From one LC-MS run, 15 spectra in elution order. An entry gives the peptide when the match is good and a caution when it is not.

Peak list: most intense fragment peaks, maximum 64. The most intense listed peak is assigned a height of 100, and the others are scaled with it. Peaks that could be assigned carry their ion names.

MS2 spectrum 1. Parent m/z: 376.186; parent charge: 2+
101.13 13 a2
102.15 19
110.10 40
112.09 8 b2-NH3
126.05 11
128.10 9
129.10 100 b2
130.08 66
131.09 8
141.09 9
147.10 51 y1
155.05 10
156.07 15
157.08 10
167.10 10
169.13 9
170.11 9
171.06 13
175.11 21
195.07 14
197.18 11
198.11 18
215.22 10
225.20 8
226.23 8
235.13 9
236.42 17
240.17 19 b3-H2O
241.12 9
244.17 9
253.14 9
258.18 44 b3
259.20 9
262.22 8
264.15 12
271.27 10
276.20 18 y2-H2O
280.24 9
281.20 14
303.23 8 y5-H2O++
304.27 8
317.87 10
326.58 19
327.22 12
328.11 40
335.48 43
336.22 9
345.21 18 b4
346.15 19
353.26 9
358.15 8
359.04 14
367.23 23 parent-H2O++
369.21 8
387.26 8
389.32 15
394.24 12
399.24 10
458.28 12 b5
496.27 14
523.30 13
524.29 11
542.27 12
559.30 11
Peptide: AGESLM[+15.9949]K
Match confidence: 0.75
Lower-ranked matches: VGTMSEK (0.10)
The fragments do not clearly separate these candidates.
Precursor neutral mass: 750.357 Da

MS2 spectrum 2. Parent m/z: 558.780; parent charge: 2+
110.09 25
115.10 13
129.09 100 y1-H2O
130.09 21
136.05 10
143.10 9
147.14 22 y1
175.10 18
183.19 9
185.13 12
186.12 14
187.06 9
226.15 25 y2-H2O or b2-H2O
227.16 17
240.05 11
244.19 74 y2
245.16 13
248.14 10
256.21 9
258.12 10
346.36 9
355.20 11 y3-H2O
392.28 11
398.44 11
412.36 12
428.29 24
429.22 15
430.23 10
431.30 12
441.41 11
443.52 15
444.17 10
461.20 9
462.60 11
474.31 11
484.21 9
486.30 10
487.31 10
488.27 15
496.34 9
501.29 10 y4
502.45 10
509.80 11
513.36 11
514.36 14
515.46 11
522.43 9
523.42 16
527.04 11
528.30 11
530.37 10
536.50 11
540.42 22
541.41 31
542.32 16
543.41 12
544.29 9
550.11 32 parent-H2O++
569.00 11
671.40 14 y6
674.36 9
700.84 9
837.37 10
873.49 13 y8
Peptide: QDSDLGKEPK
Match confidence: 0.99
Lower-ranked matches: n/a
Calculated monoisotopic mass: 1115.5459 Da
Precursor neutral mass: 1115.545 Da

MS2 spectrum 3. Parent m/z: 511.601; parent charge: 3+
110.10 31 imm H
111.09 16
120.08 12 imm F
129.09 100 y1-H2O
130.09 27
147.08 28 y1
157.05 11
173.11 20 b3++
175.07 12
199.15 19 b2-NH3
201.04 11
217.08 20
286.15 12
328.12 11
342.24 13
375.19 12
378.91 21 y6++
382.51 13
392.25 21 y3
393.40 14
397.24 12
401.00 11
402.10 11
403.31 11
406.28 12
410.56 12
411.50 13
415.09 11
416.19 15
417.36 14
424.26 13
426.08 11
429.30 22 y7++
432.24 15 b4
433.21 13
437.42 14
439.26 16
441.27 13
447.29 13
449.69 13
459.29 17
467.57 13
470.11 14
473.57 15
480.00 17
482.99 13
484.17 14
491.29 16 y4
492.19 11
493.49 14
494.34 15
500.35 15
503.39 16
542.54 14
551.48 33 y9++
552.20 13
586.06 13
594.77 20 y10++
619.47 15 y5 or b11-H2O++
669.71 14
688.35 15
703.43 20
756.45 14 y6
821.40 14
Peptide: KSESPFTHKVNMK
Match confidence: 0.99
Lower-ranked matches: n/a
Calculated monoisotopic mass: 1531.7817 Da
Precursor neutral mass: 1531.781 Da

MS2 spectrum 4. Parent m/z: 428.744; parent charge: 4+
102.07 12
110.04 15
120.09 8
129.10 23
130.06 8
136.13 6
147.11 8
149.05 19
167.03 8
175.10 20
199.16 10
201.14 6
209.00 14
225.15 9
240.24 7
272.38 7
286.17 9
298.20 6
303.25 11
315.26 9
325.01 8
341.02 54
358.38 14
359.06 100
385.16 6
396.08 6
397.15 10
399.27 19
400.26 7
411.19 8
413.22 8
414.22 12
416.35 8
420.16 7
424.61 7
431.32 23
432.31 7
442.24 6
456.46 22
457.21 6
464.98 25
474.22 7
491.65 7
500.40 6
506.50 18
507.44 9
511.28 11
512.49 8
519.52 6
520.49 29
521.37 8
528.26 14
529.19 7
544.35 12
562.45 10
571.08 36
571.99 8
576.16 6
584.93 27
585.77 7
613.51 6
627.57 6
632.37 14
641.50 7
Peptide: no peptide assigned
Precursor neutral mass: 1710.947 Da

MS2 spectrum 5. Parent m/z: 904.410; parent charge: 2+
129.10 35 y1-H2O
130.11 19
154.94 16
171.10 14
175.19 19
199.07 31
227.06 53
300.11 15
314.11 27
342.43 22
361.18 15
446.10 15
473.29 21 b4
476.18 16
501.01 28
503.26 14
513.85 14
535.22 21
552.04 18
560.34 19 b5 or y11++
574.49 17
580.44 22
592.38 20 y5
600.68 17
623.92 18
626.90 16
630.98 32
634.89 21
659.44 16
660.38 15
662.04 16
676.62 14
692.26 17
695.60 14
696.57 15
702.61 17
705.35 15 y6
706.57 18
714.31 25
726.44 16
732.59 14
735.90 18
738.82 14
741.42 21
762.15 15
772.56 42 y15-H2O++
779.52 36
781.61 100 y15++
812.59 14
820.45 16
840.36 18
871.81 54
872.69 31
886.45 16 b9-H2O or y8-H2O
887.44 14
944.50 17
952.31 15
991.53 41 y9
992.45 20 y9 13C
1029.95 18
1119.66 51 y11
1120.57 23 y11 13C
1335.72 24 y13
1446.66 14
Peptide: MDPESEGASQALRDSSK
Match confidence: 0.99
Lower-ranked matches: n/a
Calculated monoisotopic mass: 1806.8054 Da
Precursor neutral mass: 1806.805 Da

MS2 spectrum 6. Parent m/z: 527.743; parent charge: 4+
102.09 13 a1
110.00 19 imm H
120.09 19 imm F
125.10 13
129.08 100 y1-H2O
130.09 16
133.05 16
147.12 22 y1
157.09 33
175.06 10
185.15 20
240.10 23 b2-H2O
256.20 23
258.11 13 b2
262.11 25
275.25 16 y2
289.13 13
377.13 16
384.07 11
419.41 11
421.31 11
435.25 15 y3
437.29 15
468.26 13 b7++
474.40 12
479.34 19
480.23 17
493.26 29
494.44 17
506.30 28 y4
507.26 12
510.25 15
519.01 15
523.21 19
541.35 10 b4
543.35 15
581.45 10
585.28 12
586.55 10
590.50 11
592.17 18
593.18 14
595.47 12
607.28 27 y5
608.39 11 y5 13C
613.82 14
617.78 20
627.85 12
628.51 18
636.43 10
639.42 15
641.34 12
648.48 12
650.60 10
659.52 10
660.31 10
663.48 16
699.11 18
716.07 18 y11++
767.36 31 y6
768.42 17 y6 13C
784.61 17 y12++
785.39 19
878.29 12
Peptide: EQPWHKEC[+57.0215]FVC[+57.0215]TAC[+57.0215]KK
Match confidence: 0.99
Lower-ranked matches: n/a
Calculated monoisotopic mass: 2106.9438 Da
Precursor neutral mass: 2106.943 Da

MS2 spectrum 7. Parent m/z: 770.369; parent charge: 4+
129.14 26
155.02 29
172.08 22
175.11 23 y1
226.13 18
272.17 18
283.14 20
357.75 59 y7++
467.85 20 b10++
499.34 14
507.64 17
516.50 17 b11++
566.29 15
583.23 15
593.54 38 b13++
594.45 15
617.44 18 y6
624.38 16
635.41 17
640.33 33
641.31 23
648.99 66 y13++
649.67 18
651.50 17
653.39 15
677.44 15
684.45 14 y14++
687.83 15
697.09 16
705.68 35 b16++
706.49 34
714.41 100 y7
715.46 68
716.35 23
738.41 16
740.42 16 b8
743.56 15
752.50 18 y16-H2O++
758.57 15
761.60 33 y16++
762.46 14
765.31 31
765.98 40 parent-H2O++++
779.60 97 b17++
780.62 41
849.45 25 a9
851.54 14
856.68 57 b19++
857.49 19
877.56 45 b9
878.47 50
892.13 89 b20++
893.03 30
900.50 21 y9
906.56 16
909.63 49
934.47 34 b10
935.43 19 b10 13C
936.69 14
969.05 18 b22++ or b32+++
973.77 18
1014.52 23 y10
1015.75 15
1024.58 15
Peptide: GGPGERGEHGPPGPAGFPGAPGQNGEPGAKGER
Match confidence: 0.99
Lower-ranked matches: n/a
Calculated monoisotopic mass: 3077.4452 Da
Precursor neutral mass: 3077.447 Da

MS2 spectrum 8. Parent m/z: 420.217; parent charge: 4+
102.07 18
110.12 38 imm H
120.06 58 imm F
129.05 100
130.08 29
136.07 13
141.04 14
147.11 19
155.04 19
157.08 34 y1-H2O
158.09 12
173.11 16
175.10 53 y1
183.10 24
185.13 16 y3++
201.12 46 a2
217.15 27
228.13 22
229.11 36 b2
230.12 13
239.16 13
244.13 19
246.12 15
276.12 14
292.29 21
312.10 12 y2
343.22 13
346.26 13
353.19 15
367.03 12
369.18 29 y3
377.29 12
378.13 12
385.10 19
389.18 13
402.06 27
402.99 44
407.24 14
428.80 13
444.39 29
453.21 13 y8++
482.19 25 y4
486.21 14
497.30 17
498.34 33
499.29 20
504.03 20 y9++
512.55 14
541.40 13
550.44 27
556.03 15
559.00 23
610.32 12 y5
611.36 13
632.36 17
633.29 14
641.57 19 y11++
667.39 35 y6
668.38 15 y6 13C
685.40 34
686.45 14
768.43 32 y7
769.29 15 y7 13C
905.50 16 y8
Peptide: VEAPFQTHTGQLGHR
Match confidence: 0.99
Lower-ranked matches: n/a
Calculated monoisotopic mass: 1676.8383 Da
Precursor neutral mass: 1676.839 Da

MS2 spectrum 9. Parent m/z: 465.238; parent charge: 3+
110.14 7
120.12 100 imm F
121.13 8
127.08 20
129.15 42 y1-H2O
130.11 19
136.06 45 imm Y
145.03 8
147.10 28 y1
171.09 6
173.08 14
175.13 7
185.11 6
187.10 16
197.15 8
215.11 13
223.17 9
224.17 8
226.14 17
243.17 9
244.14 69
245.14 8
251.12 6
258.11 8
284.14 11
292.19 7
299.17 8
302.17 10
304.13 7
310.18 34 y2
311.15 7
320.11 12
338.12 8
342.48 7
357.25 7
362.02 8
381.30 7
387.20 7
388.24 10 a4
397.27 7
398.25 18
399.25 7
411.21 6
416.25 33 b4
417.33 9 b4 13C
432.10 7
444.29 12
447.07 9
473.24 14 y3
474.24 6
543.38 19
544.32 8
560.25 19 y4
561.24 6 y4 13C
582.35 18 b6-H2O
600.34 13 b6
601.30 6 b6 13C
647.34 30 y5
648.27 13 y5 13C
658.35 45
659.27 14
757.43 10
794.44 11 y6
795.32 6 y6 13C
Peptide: KISSPSFSSYYK
Match confidence: 0.99
Lower-ranked matches: n/a
Calculated monoisotopic mass: 1392.6925 Da
Precursor neutral mass: 1392.692 Da

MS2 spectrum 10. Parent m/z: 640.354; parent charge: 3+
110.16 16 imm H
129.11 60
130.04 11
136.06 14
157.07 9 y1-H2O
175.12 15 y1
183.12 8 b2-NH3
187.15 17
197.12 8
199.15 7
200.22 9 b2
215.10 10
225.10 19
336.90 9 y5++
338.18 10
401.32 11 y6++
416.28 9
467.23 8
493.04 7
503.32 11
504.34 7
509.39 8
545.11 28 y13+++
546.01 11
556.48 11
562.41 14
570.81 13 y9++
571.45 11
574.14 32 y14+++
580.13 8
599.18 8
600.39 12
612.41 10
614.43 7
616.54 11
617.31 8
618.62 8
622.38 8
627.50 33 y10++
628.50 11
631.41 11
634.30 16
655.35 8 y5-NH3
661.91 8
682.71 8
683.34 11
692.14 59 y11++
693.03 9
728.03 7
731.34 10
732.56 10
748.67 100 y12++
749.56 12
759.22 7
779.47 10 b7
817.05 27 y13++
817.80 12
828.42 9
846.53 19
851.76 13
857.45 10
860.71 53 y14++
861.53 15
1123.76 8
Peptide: AKSHLELPLEENLNRR
Match confidence: 0.99
Lower-ranked matches: n/a
Calculated monoisotopic mass: 1918.0385 Da
Precursor neutral mass: 1918.040 Da

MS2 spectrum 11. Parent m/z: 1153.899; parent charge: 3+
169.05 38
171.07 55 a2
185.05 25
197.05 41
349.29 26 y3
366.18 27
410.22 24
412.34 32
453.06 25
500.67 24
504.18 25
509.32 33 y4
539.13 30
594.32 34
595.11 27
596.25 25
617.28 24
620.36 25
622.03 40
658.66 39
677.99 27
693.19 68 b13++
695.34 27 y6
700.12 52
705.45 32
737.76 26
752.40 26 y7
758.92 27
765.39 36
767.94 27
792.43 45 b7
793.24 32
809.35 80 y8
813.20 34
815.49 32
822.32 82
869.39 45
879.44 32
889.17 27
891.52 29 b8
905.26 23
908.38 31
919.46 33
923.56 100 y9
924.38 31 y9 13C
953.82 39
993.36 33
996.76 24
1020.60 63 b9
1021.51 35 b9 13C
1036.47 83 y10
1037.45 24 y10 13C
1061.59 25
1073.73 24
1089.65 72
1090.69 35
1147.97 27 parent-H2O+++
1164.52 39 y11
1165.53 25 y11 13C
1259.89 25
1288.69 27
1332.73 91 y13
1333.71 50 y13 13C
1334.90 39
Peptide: VVPTEEHVEGPLPSPVTNGTSPAQLNGGSVC[+57.0215]SSR
Match confidence: 0.90
Lower-ranked matches: n/a
Calculated monoisotopic mass: 3458.6736 Da
Precursor neutral mass: 3458.675 Da

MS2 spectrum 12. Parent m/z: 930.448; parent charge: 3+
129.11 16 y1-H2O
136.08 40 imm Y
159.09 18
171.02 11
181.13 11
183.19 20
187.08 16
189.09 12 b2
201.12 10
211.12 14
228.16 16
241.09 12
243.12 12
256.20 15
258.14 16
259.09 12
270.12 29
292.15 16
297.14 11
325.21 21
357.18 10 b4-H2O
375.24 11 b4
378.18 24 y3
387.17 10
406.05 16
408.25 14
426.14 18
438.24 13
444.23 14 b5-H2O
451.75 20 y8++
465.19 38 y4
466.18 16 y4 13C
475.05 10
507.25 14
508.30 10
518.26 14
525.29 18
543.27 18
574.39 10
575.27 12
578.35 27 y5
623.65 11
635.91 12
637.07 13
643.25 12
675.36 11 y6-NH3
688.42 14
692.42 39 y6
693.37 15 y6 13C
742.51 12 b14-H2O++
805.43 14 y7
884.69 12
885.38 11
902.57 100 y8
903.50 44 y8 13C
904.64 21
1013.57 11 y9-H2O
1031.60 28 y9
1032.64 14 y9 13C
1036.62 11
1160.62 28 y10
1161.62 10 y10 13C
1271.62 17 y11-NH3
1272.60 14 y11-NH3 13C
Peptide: STVSSVYQNSVYSVQEEPLNLSC[+57.0215]AK
Match confidence: 0.90
Lower-ranked matches: n/a
Calculated monoisotopic mass: 2788.3225 Da
Precursor neutral mass: 2788.322 Da

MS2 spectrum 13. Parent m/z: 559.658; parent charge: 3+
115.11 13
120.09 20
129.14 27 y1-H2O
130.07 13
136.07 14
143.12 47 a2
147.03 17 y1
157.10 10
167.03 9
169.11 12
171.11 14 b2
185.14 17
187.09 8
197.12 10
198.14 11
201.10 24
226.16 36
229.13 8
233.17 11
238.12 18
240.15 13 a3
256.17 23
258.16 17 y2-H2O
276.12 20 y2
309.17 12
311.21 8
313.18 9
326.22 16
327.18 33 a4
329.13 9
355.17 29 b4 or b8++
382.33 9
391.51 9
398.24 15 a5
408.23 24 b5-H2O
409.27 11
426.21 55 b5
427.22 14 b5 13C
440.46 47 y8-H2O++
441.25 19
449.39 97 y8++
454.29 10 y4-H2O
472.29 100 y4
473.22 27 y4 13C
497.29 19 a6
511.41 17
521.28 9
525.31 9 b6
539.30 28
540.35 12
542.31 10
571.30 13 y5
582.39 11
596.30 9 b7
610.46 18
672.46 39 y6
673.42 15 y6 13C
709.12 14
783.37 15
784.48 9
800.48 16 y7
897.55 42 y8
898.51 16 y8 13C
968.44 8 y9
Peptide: GLPSAVALAPQTVPVEK
Match confidence: 0.99
Lower-ranked matches: n/a
Calculated monoisotopic mass: 1675.9509 Da
Precursor neutral mass: 1675.952 Da

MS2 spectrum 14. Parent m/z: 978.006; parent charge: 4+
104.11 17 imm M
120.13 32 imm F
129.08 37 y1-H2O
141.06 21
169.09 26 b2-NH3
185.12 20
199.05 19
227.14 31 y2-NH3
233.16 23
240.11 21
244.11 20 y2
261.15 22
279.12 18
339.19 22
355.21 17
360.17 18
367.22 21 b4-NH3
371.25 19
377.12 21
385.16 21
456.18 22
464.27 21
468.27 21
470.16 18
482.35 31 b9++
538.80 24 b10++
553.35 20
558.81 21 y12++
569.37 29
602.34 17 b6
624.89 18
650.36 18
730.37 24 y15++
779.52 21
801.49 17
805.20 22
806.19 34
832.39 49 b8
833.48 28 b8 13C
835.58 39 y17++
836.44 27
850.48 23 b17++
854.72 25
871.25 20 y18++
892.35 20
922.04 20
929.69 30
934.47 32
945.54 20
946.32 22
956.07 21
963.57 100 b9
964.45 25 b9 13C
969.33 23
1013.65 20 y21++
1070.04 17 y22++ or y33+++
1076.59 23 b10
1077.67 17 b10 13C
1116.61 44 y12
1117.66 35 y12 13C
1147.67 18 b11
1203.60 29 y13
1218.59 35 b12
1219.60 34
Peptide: KGPTAFTEMLAAPAPESALAITAPIQKSPGANSNSASSPK
Match confidence: 0.90
Lower-ranked matches: n/a
Calculated monoisotopic mass: 3907.9990 Da
Precursor neutral mass: 3907.995 Da

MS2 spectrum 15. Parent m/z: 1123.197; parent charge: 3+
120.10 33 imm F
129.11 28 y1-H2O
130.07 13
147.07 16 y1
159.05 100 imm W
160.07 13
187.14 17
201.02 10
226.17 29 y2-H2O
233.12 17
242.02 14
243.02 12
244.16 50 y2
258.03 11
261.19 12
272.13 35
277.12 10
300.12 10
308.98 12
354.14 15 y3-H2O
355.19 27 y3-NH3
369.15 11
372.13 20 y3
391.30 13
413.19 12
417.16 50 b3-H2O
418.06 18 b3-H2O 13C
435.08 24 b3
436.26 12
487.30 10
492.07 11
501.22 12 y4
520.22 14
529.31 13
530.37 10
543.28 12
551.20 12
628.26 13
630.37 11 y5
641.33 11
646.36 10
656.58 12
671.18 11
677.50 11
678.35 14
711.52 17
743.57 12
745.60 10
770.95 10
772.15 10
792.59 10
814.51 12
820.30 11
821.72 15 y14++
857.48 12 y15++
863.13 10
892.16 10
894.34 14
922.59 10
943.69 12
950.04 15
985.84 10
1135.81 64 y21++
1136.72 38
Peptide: FTWLFENC[+57.0215]PMGSLAAESIRGDNLQEEQPK
Match confidence: 0.90
Lower-ranked matches: n/a
Calculated monoisotopic mass: 3366.5649 Da
Precursor neutral mass: 3366.569 Da

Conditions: The specimen is from Mus musculus. The protease here was trypsin. Low-resolution MS/MS; allow 0.5 m/z on fragment masses.